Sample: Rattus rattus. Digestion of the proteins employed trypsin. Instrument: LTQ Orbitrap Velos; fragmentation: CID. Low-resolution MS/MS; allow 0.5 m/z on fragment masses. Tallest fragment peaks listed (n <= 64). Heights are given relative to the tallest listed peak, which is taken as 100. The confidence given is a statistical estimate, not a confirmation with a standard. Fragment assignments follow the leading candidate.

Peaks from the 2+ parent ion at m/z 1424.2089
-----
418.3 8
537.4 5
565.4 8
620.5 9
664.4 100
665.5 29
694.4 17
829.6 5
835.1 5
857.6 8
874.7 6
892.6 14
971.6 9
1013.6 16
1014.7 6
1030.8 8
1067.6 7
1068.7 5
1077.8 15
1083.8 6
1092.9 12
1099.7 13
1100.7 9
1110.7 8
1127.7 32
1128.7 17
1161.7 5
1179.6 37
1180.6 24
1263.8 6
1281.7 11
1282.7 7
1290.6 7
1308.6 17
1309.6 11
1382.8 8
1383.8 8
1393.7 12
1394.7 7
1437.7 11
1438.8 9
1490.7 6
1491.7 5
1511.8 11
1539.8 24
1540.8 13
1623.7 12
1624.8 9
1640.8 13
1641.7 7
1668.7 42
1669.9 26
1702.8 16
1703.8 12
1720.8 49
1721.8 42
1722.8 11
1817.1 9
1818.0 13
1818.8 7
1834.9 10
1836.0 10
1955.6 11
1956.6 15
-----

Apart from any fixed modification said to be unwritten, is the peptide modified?
Modified: yes (an iTRAQ 8-plex tag on the N-terminus).

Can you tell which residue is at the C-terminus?
It is arginine (R).

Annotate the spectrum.
664.4 y5 | 1720.8 y15 | 1668.7 b11 | 1721.8 y15+i | 1179.6 y10 | 1127.7 b6 | 665.5 y5+i | 1669.9 b11+i | 1180.6 y10+i | 1539.8 b10 | 1308.6 y11 | 694.4 b3 | 1128.7 b6+i | 1702.8 y15-H2O | 1013.6 b5 | 1077.8 y18(2+) | 892.6 y7 | 1099.7 a6 | 1540.8 b10+i | 1393.7 b9-NH3 | 1092.9 b16(2+) | 1623.7 y14 | 1309.6 y11+i | 1281.7 b8 | 1511.8 a10 | 1437.7 y12 | 1834.9 y16 | 1836.0 y16+i | 1438.8 y12+i | 1624.8 y14+i | 1110.7 b6-NH3 | 857.6 b4 | 1382.8 a9 | 565.4 b2 | 418.3 b1 | 1282.7 b8+i | 1290.6 y11-H2O | 1394.7 b9-NH3+i | 1263.8 b8-H2O | 1014.7 b5+i | 835.1 b11(2+) | 829.6 a4 | 1161.7 y10-H2O | 537.4 a2

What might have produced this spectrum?
[iTRAQ8plex]-LFEYRNPGEEEGTEIDTLQFR
Probability correct: 99%

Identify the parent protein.
DNA-directed RNA polymerases I and III subunit RPAC1 (Polr1c, A6JIS7, Rattus norvegicus), residues 121 to 141 (shared; other genes: 1).

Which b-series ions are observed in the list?
b1, b2, b3, b4, b5, b6, b8, b10, b11 and b16.

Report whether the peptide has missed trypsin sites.
1, after R5.

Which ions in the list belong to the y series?
y5, y7, y10, y11, y12, y14, y15, y16 and y18.